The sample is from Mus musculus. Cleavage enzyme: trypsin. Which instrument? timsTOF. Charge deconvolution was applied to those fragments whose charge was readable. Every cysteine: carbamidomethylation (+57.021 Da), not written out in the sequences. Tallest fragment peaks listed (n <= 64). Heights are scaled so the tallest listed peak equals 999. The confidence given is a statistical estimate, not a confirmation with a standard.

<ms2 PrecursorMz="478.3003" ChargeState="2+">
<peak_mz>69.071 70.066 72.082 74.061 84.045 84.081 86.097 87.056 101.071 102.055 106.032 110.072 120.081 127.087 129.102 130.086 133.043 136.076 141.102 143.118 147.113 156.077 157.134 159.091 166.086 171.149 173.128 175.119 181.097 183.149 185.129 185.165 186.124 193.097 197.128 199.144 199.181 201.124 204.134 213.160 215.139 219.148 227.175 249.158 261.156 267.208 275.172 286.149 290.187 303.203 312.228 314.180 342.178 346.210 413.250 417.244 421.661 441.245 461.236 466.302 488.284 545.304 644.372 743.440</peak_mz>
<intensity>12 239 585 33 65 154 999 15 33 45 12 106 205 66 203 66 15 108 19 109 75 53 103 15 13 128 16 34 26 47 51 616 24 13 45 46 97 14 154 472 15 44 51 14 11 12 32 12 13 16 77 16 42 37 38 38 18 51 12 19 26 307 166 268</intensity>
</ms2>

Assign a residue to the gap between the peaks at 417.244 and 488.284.
The peaks are 71.040 apart, matching alanine (A) with residue mass 71.037.

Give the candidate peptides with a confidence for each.
1) LVVVGAGGVGK, probability 99%

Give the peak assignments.
y(1) at 147.113 | y(2) at 204.134 | y(3) at 303.203 | y(5) at 417.244 | y(6) at 488.284 | y(7) at 545.304 | y(8) at 644.372 | y(9) at 743.440 | b(2) at 213.160 | b(3) at 312.228 | y(1)-H2O at 129.102 | y(1)-NH3 at 130.086 | y(2)-H2O at 186.124 | y(8)-NH3++ at 314.180 | a(2) at 185.165 | int VV-CO at 171.149 | int VV at 199.144 | imm. V at 72.082 | imm. K-NH3 at 84.081 | imm. L/I at 86.097

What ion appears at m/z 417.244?
Ion y(5) is the peak at m/z 417.244: the last 5 residues (GGVGK), charge 1+.

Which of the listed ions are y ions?
y1, y2, y3, y5, y6, y7, y8 and y9.

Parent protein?
GTPase KRas (Kras, P32883), residues 6 to 16 (shared; other genes: 6).